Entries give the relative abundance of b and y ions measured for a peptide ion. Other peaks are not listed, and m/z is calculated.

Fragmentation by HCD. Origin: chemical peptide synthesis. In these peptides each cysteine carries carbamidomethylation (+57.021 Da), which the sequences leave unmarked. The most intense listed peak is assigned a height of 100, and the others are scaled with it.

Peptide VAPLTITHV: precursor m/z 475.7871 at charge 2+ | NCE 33
118.086 2 (y1)
171.113 23 (b2)
255.145 53 (y2)
268.166 4 (b3)
356.193 49 (y3)
390.734 83 (y7^2)
426.253 3 (y8^2)
469.277 15 (y4)
570.325 100 (y5)
683.409 47 (y6)
780.461 26 (y7)
851.499 3 (y8)

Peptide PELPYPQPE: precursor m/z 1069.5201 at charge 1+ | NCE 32
227.103 25 (b2)
245.113 100 (y2)
340.187 45 (b3)
437.239 13 (b4)
470.225 71 (y4)
600.303 22 (b5)
633.288 10 (y5)
697.356 3 (b6)
730.341 30 (y6)
825.414 13 (b7)
843.425 10 (y7)

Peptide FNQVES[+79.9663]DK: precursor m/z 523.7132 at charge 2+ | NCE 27
147.113 16 (y1)
262.119 100 (b2)
390.177 41 (b3)
393.157 6 (y6^2)
429.138 22 (y3)
450.179 12 (y7^2)
489.246 19 (b4)
558.181 24 (y4)
657.249 58 (y5)
785.308 26 (y6)
899.351 42 (y7)

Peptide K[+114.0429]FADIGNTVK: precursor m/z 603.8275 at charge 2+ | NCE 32
147.113 14 (y1)
246.181 8 (y2)
347.229 7 (y3)
390.214 15 (b2)
461.251 15 (b3)
481.241 3 (b8^2)
518.293 26 (y5)
576.278 7 (b4)
631.377 34 (y6)
689.362 8 (b5)
746.404 35 (y7)
817.441 100 (y8)
860.426 5 (b7)
961.474 6 (b8)
964.510 44 (y9)
1060.542 2 (b9)

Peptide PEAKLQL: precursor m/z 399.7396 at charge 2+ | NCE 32
132.102 40 (y1)
227.103 100 (b2)
251.173 3 (y4^2)
260.160 35 (y2)
298.140 81 (b3)
334.192 7 (b6^2)
373.245 19 (y3)
426.235 29 (b4)
501.340 32 (y4)
539.319 25 (b5)
572.377 69 (y5)
667.377 15 (b6)
701.419 68 (y6)

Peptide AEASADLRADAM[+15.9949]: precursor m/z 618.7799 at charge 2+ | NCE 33
166.053 31 (y1)
201.087 100 (b2)
237.090 12 (y2)
272.124 21 (b3)
352.117 2 (y3)
359.156 5 (b4)
423.154 2 (y4)
439.705 3 (y8^2)
483.221 3 (y9^2)
518.740 1 (y10^2)
579.255 11 (y5)
692.340 29 (y6)
807.367 28 (y7)
814.405 11 (b8)
878.404 23 (y8)
885.442 2 (b9)
965.436 34 (y9)
1000.469 10 (b10)
1036.473 34 (y10)
1071.506 5 (b11)

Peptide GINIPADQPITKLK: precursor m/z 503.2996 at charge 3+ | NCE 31
147.113 8 (y1)
171.113 15 (b2)
260.197 5 (y2)
285.156 28 (b3)
350.242 2 (y6^2)
388.292 2 (y3)
398.240 3 (b4)
471.785 2 (y8^2)
489.340 4 (y4)
507.303 4 (y9^2)
555.830 100 (y10^2)
602.424 2 (y5)
612.372 8 (y11^2)
669.393 6 (y12^2)
699.476 19 (y6)
827.535 4 (y7)
942.562 8 (y8)
1013.599 7 (y9)
1110.652 22 (y10)

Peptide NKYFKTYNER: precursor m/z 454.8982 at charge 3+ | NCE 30
136.074 63 (Y immonium)
175.119 30 (y1)
304.162 22 (y2)
341.190 4 (b5^2)
391.713 4 (b6^2)
405.709 3 (y6^2)
418.204 100 (y3)
479.243 6 (y7^2)
553.277 4 (b4)
560.775 11 (y8^2)
581.268 90 (y4)
624.822 30 (y9^2)
681.372 4 (b5)
682.315 90 (y5)
782.420 4 (b6)
810.410 6 (y6)
957.479 7 (y7)

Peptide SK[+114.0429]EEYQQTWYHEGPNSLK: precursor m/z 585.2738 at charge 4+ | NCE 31
147.113 45 (y1)
230.114 8 (b3^2)
260.197 14 (y2)
294.635 8 (b4^2)
330.177 27 (b2)
347.229 8 (y3)
376.167 7 (b5^2)
440.196 12 (b6^2)
441.227 34 (y8^2)
459.220 22 (b3)
522.759 43 (y9^2)
558.325 16 (y5)
588.262 82 (b4)
615.346 58 (y6)
615.799 56 (y10^2)
666.323 100 (y11^2)
730.352 52 (y12^2)
744.389 57 (y7)
751.326 46 (b5)
794.381 17 (y13^2)
875.913 7 (y14^2)
879.384 18 (b6)
881.448 47 (y8)
1007.443 8 (b7)
1044.511 31 (y9)
1230.590 7 (y10)

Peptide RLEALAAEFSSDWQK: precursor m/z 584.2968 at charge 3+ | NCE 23
147.113 12 (y1)
275.171 6 (y2)
327.700 16 (b6^2)
363.219 21 (b7^2)
375.674 8 (y6^2)
427.740 18 (b8^2)
449.209 20 (y7^2)
461.251 10 (y3)
470.272 10 (b4)
501.274 3 (b9^2)
513.730 4 (y8^2)
544.790 7 (b10^2)
576.278 14 (y4)
583.356 40 (b5)
654.393 78 (b6)
663.310 38 (y5)
725.430 63 (b7)
750.342 86 (y6)
854.473 100 (b8)
897.410 61 (y7)
1001.541 8 (b9)
1026.453 18 (y8)
1097.490 9 (y9)

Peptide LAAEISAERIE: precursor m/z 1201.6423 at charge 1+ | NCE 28
256.166 6 (b3)
385.208 33 (b4)
417.246 86 (y3)
498.292 11 (b5)
546.288 7 (y4)
585.324 9 (b6)
617.325 9 (y5)
656.361 6 (b7)
704.357 16 (y6)
785.404 12 (b8)
817.441 98 (y7)
941.505 93 (b9)
1017.521 10 (y9)
1054.589 100 (b10)
1088.558 7 (y10)

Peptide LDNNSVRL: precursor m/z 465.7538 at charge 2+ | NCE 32
132.102 32 (y1)
229.118 25 (b2)
288.203 19 (y2)
387.271 17 (y3)
474.303 37 (y4)
588.346 32 (y5)
702.389 99 (y6)
799.406 6 (b7)
817.416 100 (y7)